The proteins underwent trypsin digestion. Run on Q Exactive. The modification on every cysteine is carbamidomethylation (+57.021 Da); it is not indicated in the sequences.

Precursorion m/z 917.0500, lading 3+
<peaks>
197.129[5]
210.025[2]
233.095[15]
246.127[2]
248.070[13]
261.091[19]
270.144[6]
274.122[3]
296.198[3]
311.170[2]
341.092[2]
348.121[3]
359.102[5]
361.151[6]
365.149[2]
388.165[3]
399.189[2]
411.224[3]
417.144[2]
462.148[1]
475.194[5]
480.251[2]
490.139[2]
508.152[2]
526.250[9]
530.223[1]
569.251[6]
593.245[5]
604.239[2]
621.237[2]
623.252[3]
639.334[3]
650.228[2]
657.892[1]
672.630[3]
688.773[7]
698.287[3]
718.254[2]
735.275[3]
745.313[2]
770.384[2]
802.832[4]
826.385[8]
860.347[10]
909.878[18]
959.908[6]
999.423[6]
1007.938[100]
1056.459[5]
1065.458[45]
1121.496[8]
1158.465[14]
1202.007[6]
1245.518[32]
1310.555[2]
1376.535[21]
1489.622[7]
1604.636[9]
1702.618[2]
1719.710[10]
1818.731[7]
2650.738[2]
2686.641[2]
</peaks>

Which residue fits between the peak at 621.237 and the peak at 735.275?
Measured gap 114.038 versus residue mass 114.043: a match to asparagine (N).

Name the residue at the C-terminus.
Arginine [R].

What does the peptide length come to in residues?
The peptide is 23 residues long.

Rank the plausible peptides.
MESCLNPVVDDIMSGCDKECYAR, confident, 99%

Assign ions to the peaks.
y4 at 569.251, y5 at 698.287, y6 at 826.385, y9 at 1158.465, y10²⁺ at 623.252, y11 at 1376.535, y11²⁺ at 688.773, y12 at 1489.622, y12²⁺ at 745.313, y13 at 1604.636, y13²⁺ at 802.832, y14²⁺ at 860.347, y15 at 1818.731, y15²⁺ at 909.878, y17²⁺ at 1007.938, y19²⁺ at 1121.496, b2 at 261.091, b3 at 348.121, b4 at 508.152, b5 at 621.237, b6 at 735.275, y17-NH3²⁺ at 999.423, y18-NH3²⁺ at 1056.459, b4-H2O at 490.139, b6-NH3 at 718.254, a2 at 233.095, a5 at 593.245, internal-PV at 197.129, internal-CL-CO at 246.127, internal-SC at 248.070, internal-CL at 274.122, internal-PVV at 296.198, internal-NPV at 311.170, internal-SCL at 361.151, internal-CLN at 388.165, internal-PVVD at 411.224, internal-SCLN at 475.194, internal-PVVDD at 526.250, internal-PVVDDI at 639.334